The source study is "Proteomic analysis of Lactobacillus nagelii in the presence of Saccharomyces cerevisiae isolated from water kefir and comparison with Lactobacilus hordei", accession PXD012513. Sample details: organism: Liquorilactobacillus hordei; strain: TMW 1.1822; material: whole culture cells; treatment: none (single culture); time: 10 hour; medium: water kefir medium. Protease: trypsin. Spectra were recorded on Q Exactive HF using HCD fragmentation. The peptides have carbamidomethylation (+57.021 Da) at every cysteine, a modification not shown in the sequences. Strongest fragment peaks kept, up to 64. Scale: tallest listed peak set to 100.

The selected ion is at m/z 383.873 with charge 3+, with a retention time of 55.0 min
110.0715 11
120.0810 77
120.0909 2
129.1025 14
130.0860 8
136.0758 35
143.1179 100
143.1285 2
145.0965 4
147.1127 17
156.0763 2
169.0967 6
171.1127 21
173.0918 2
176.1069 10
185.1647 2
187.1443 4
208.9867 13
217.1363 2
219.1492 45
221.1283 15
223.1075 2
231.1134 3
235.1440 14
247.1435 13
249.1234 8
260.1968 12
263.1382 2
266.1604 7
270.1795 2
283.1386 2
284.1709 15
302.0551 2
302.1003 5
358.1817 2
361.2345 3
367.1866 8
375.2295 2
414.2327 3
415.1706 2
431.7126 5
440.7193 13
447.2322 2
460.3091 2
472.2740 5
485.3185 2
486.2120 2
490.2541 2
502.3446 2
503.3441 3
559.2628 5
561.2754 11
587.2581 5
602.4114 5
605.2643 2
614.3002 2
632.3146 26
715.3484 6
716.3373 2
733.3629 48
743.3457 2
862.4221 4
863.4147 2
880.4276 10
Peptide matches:
1) GLVFTANYHK, probability 0.99
Modifications: none
Share of listed intensity explained: 82%
From protein: 6-phosphogluconolactonase (BSQ49_03305, A0A3Q8CCM1)
Protein positions: 97-106
Protein's organism: Liquorilactobacillus hordei
Identified fragments:
110.0715 11 H immonium
120.0810 77 F immonium
120.0909 2 ?
129.1025 14 y1-H2O
130.0860 8 y1-NH3
136.0758 35 Y immonium
143.1179 100 a2
143.1285 2 ?
145.0965 4 int. TA-CO
147.1127 17 y1
156.0763 2 ?
169.0967 6 ?
171.1127 21 b2
173.0918 2 int. TA
176.1069 10 ?
185.1647 2 ?
187.1443 4 ?
208.9867 13 ?
217.1363 2 ?
219.1492 45 int. VF-CO
221.1283 15 int. FT-CO
223.1075 2 ?
231.1134 3 int. FT-H2O
235.1440 14 ?
247.1435 13 int. VF
249.1234 8 int. FT
260.1968 12 ?
263.1382 2 ?
266.1604 7 y2-H2O
270.1795 2 b3
283.1386 2 ?
284.1709 15 y2
302.0551 2 ?
302.1003 5 ?
358.1817 2 y6-H2O^2
361.2345 3 ?
367.1866 8 y6^2
375.2295 2 ?
414.2327 3 ?
415.1706 2 int. NYH
431.7126 5 y7-H2O^2
440.7193 13 y7^2
447.2322 2 y3
460.3091 2 ?
472.2740 5 ?
485.3185 2 ?
486.2120 2 int. ANYH
490.2541 2 y8^2
502.3446 2 ?
503.3441 3 ?
559.2628 5 ?
561.2754 11 y4
587.2581 5 ?
602.4114 5 ?
605.2643 2 ?
614.3002 2 ?
632.3146 26 y5
715.3484 6 y6-H2O
716.3373 2 y6-NH3
733.3629 48 y6
743.3457 2 ?
862.4221 4 y7-H2O
863.4147 2 y7-NH3
880.4276 10 y7